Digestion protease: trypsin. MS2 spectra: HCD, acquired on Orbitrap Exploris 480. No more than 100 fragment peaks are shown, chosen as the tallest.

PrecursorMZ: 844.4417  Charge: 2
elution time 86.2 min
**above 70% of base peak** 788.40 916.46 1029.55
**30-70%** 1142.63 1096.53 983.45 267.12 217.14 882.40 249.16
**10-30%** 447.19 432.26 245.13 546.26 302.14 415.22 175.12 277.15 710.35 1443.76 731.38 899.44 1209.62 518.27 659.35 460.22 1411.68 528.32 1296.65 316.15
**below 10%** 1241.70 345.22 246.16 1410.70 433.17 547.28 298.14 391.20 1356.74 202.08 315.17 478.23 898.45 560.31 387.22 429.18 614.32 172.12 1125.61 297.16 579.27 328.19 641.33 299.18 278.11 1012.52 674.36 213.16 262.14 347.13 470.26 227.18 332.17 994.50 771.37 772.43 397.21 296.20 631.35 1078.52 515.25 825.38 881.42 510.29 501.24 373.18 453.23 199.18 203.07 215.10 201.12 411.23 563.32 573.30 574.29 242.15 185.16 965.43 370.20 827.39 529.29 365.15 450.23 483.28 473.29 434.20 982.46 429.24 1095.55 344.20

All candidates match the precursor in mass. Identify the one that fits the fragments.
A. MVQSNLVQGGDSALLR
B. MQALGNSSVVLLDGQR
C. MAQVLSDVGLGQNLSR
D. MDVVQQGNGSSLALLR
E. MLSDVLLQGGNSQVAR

E. Ion matches (b and y): 1 for A, 2 for B, 3 for C, 1 for D and 18 for E.

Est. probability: 99%
Peak identities: 175.12 is y1, 246.16 is y2, 345.22 is y3, 473.29 is y4, 674.36 is y6, 731.38 is y7, 788.40 is y8, 916.46 is y9, 1029.55 is y10, 1142.63 is y11, 1241.70 is y12, 1443.76 is y14, 245.13 is b2, 332.17 is b3, 447.19 is b4, 546.26 is b5, 659.35 is b6, 772.43 is b7, 771.37 is y8-NH3, 898.45 is y9-H2O, 899.44 is y9-NH3, 1012.52 is y10-NH3, 1125.61 is y11-NH3, 429.18 is b4-H2O, 641.33 is b6-H2O, 217.14 is a2, 518.27 is a5, 631.35 is a6, 185.16 is int VL-CO, 199.18 is int LL-CO, 201.12 is int LS, 202.08 is int NS, 203.07 is int SD, 213.16 is int VL, 215.10 is int DV, 227.18 is int LL, 242.15 is int LQ, 297.16 is int SQV-H2O, 298.14 is int LSD-H2O, 302.14 is int SDV, 315.17 is int SQV, 316.15 is int LSD, 328.19 is int DVL, 415.22 is int LSDV
Probably mixed in: LYNSILTGDYDSAVR, 2+, precursor 843.92. Ions: 277.15 is b2, 391.20 is b3, 432.26 is y4, 478.23 is b4, 710.35 is y6, 825.38 is y7, 882.40 is y8, 983.45 is y9, 1096.53 is y10, 1209.62 is y11